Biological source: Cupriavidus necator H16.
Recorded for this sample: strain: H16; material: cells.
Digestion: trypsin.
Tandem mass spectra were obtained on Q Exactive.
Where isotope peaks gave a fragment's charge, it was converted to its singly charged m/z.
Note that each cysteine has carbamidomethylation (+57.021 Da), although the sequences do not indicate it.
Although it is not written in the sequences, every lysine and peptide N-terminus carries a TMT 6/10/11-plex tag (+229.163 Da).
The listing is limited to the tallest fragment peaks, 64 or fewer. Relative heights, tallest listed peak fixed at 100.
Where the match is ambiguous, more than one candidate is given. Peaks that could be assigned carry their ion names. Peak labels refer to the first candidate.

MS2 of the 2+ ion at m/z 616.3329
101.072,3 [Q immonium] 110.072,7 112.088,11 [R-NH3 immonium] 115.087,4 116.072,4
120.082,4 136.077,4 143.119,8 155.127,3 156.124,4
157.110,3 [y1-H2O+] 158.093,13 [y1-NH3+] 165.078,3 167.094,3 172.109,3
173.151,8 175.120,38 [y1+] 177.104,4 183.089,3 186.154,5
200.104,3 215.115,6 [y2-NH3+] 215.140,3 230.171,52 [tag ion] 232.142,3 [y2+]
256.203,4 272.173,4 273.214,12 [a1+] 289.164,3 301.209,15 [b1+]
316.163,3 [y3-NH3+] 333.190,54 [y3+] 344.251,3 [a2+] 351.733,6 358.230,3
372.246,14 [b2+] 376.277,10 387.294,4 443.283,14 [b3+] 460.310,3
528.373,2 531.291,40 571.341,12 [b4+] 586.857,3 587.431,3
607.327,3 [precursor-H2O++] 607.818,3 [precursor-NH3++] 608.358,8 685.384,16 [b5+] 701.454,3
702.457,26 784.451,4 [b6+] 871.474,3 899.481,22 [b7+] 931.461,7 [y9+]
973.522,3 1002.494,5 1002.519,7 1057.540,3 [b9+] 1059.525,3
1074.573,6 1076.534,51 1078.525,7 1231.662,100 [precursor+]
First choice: AAAQNVDTGR [almost certain, 99%]
Mods: only the fixed ones
Formula: C47[13C]4H87N16[15N]O18
Bond coverage: 9 of 9
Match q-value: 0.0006
Source protein: 3-Hydroxyisobutyrate dehydrogenase (H16_A3004, Q0K7E1)
Location: 198-207
Protein's organism: Cupriavidus necator
Specificity: one end was not made by the enzyme
Stretches of unproven order: none